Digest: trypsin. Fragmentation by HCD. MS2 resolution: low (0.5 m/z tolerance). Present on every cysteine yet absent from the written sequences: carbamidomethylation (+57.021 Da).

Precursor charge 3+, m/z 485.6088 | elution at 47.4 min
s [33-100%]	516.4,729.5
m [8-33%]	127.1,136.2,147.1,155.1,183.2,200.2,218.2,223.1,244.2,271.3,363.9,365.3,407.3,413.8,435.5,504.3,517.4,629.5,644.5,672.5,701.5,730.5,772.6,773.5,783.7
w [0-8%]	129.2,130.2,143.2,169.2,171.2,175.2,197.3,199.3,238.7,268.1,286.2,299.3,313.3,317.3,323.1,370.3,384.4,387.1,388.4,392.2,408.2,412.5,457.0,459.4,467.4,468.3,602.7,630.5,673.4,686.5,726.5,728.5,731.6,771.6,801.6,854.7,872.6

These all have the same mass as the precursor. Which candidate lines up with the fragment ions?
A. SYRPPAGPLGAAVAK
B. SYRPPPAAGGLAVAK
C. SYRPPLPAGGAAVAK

Option A.

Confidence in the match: confident
Peak assignments: 147.1 -> y1, 218.2 -> y2, 317.3 -> y3, 388.4 -> y4, 459.4 -> y5, 516.4 -> y6, 629.5 -> y7, 726.5 -> y8, 363.9 -> y8 2+, 854.7 -> y10, 407.3 -> b3, 504.3 -> b4, 672.5 -> b6, 729.5 -> b7, 365.3 -> b7 2+, 413.8 -> b8 2+, 129.2 -> y1-H2O, 200.2 -> y2-H2O, 299.3 -> y3-H2O, 370.3 -> y4-H2O, 223.1 -> a2, 136.2 -> imm. Y, 408.2 -> b3 13C, 517.4 -> y6 13C, 630.5 -> y7 13C, 673.4 -> b6 13C, 730.5 -> b7 13C